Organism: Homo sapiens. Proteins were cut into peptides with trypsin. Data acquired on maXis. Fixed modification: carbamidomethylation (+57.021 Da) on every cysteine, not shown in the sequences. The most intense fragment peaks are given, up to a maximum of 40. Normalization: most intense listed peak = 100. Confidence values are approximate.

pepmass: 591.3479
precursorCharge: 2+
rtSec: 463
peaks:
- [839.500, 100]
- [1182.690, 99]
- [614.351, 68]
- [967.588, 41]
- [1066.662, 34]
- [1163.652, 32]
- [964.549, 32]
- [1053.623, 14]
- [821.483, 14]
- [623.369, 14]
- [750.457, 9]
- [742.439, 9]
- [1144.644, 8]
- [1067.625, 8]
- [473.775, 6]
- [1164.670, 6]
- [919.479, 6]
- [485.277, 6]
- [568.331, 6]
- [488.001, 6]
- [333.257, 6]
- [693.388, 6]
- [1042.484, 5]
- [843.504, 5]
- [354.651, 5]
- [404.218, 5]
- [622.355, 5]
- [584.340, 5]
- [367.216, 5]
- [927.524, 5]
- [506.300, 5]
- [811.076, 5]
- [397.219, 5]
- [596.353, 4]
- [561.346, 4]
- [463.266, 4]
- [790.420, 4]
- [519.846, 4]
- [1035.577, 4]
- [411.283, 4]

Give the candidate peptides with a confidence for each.
DVKPKPIADAK (very high, 99%)

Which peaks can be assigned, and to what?
404.22 [y4]; 473.78 [b9-H2O^2]; 614.35 [y6]; 622.36 [internal PKPIAD]; 742.44 [y7]; 821.48 [y8-H2O]; 839.50 [y8]; 964.55 [b9]; 967.59 [y9]; 1035.58 [b10]; 1066.66 [y10]

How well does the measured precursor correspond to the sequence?
Theoretical m/z 591.3481; mass error -0.3 ppm.

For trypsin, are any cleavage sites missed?
None present.

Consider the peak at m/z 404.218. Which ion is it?
That's y4 at m/z 404.218, in other words the last 4 residues (ADAK), charge 1+.